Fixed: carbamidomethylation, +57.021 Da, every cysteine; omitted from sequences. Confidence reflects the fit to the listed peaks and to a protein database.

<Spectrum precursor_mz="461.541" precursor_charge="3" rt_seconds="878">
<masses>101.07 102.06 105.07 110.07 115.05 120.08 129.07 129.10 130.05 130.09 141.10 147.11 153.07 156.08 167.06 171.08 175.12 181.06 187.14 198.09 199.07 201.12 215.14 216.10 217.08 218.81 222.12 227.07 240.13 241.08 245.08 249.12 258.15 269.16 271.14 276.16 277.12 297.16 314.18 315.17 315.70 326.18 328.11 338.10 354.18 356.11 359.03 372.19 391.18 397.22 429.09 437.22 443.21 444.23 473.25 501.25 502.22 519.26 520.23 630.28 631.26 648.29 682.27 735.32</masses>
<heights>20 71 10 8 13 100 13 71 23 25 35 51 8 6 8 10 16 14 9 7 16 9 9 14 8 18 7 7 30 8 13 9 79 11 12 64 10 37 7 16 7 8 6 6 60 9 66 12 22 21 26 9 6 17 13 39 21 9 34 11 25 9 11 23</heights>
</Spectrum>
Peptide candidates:
#1 EK[+114.0429]FESQEDEK	99%
Modifications: a diglycine remnant of ubiquitin on K2
Chemical formula: C57H87N15O25
Monoisotopic mass: 1381.5998 Da
Bonds covered: 6 of 9
Protein's organism: Homo sapiens
Observed mass: 1381.601 Da
Peak annotations: 147.11: y1, 276.16: y2, 391.18: y3, 520.23: y4, 372.19: b2, 519.26: b3, 129.10: y1-H2O, 130.09: y1-NH3, 258.15: y2-H2O, 502.22: y4-H2O, 631.26: y5-NH3, 354.18: b2-H2O, 501.25: b3-H2O, 630.28: b4-H2O, 102.06: a1, 198.09: int. SQ-H2O, 199.07: int. ES-H2O, 216.10: int. SQ, 217.08: int. ES, 227.07: int. ED-H2O, 245.08: int. ED, 249.12: int. FE-CO, 277.12: int. FE, 101.07: imm Q, 120.08: imm F

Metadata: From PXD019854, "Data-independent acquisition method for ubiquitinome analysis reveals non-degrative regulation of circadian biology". Source organism: Homo sapiens. Sample conditions: strain: U2OS; material: cells; treatment: MG132 (proteasome inhibitor); dose: 10 µM; time: 4 h; medium: DMEM with 10% fetal bovine serum; extract: diGly (K-ε-GG) antibody enrichment; fraction: pool P2. The proteins underwent trypsin digestion. Instrument used: Q Exactive. Fragmentation used: HCD.